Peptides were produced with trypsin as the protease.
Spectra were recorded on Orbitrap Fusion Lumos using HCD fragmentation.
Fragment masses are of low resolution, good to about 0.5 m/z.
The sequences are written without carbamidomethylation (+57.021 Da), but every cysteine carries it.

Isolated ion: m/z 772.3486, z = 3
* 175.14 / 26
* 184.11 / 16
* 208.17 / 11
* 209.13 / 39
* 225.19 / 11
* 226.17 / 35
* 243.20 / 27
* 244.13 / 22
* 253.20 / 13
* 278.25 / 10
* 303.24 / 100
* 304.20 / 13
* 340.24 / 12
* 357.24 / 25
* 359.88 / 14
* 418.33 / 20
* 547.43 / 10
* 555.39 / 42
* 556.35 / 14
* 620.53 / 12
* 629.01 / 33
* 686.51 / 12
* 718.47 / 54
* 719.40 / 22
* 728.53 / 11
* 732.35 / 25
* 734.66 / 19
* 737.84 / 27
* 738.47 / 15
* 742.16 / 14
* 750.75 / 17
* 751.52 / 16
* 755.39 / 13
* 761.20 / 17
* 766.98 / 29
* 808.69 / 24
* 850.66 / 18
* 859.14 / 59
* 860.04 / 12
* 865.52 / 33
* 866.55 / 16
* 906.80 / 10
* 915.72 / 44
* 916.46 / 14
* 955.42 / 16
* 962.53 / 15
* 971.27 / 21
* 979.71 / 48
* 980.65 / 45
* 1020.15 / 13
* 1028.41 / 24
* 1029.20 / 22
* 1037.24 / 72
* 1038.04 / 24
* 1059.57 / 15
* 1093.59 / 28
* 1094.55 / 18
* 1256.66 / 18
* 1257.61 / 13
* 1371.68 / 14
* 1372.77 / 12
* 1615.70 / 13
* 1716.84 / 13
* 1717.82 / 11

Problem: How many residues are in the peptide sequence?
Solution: Residue count: 18.

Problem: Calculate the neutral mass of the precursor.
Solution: Using (m/z − 1.00728) × 3, the mass is 2314.024 Da.

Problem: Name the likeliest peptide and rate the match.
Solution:
1. NKNELTDEDYNNFYHDKR [0.99]

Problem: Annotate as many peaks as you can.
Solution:
175.14: y1
225.19: b2-H2O
226.17: b2-NH3
243.20: b2
278.25: y4^2+
303.24: y2
340.24: b3-NH3
357.24: b3
359.88: y5^2+
418.33: y3
547.43: y8^2+
555.39: y4
556.35: y4 iso1
629.01: y9^2+
686.51: y10^2+
718.47: y5
719.40: y5 iso1
734.66: y17^3+
750.75: y11^2+
808.69: y12^2+
859.14: y13^2+
865.52: y6
866.55: y6 iso1
915.72: y14^2+
916.46: a8
962.53: y7-NH3
979.71: y7 or y15^2+
1037.24: y16^2+
1059.57: b9
1093.59: y8
1094.55: y8 iso1
1256.66: y9
1257.61: y9 iso1
1371.68: y10
1372.77: y10 iso1
1615.70: y12
1716.84: y13
1717.82: y13 iso1

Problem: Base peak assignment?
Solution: The peak at m/z 303.24 is y2: the last 2 residues (KR), charge 1+.

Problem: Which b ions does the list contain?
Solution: b2, b3 and b9.